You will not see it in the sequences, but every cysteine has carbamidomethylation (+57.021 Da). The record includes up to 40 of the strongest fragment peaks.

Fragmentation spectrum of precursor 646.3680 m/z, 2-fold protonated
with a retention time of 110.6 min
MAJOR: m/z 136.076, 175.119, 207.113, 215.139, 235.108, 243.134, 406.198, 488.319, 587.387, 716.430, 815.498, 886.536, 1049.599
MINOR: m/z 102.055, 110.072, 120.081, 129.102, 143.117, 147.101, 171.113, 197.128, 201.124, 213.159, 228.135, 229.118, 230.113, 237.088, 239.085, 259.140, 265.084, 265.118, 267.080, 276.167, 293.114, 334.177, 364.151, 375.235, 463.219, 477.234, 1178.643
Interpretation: LEYAVEVLVTR
Reliability: 0.99
Modified residues: none | Elemental formula: C59H98N14O18 | Precursor error: +2.4 ppm | Matched intensity: 91% | Cleavages seen: 10 of 10 | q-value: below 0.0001 | Neutral mass: 1290.721 Da
Matched peaks: imm. E (102.055), imm. Y (136.076), AV-CO internal (143.117), AV internal (171.113), y1 (175.119), VT internal (201.124), YA-CO internal (207.113), VL internal (213.159), a2 (215.139), VE internal (229.118), YA internal (235.108), b2 (243.134), y2-NH3 (259.140), EY-CO internal (265.118), y2 (276.167), EY internal (293.114), YAV internal (334.177), EYA internal (364.151), y3 (375.235), b3 (406.198), EYAV internal (463.219), b4 (477.234), y4 (488.319), y5 (587.387), y6 (716.430), y7 (815.498), y8 (886.536), y9 (1049.599), y10 (1178.643)

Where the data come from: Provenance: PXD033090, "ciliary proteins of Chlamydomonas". The origin of the sample is Chlamydomonas reinhardtii. The study asks how different transition zone proteins control the protein composition of cilia in Chlamydomonas reinhardtii. Cilia were isolated from wild type and three transition zone mutants (tctn1, cep290, nphp4) and profiled by label-free proteomics. Experimental condition: strain: 21gr (CC-1690, mt+); genotype: wild type; material: cilia. Enzymatic digestion was performed using trypsin. Setup: Q Exactive HF, HCD.